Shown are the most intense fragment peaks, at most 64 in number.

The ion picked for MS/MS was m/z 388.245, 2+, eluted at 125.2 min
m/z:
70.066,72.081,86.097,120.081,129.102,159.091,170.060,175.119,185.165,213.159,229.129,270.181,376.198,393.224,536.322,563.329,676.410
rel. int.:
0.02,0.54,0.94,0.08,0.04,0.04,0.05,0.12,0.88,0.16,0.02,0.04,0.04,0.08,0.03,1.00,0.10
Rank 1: VIGIFAR
Confidence: 0.99
Other candidates: none
Mods: none | Calculated monoisotopic mass: 774.4752 Da | Backbone bonds with an ion: 5 of 6 | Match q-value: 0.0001 | Measured neutral mass: 774.475 Da
Peak annotations: 72.081 imm(V), 86.097 imm(L/I), 120.081 imm(F), 175.119 y1, 185.165 a2, 213.159 b2, 229.129 y2-NH3, 270.181 b3, 376.198 y3-NH3, 393.224 y3, 563.329 y5, 676.410 y6

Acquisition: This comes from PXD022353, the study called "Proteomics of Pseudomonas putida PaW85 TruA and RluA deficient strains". The analysed material came from Pseudomonas putida KT2440. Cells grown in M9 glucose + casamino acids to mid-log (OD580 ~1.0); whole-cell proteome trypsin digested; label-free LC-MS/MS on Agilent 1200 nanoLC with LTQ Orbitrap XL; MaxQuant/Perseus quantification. Digest: trypsin. The data come from LTQ Orbitrap XL.